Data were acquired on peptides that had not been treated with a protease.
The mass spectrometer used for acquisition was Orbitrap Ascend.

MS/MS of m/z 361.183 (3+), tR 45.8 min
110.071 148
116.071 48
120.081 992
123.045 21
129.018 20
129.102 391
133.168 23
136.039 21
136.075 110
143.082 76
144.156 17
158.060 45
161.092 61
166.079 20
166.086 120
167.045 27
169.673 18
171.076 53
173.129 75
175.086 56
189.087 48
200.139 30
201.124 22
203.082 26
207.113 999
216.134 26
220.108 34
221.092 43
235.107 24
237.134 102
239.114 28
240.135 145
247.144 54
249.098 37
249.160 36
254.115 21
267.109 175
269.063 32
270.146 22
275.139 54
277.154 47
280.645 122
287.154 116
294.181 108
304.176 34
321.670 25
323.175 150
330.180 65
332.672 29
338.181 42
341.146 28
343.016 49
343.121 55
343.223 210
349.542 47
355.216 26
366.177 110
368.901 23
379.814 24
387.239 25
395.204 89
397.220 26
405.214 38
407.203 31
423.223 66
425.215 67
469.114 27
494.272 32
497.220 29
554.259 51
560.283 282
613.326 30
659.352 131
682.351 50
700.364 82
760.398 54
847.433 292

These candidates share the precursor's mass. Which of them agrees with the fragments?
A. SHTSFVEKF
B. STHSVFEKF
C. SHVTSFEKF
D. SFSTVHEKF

Option D: SFSTVHEKF. Series b and y, matched ions: 3 for A, 4 for B, 4 for C and 10 for D.

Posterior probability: 0.99
Ion assignments:
- 110.071: imm(H)
- 120.081: imm(F)
- 161.092: ST-CO internal
- 166.086: y_1
- 171.076: ST-H2O internal
- 173.129: TV-CO internal
- 189.087: ST internal
- 201.124: TV internal
- 207.113: a_2
- 235.107: b_2
- 237.134: VH internal
- 239.114: HE-CO internal
- 249.098: HE-H2O internal
- 267.109: HE internal
- 277.154: y_2-NH3
- 280.645: y_4++
- 294.181: y_2
- 321.670: y_5-NH3++
- 330.180: y_5++
- 338.181: TVH internal
- 366.177: VHE internal
- 395.204: HEK internal
- 405.214: y_3-H2O
- 423.223: y_3
- 425.215: STVH internal
- 494.272: VHEK internal
- 560.283: y_4
- 659.352: y_5
- 760.398: y_6
- 847.433: y_7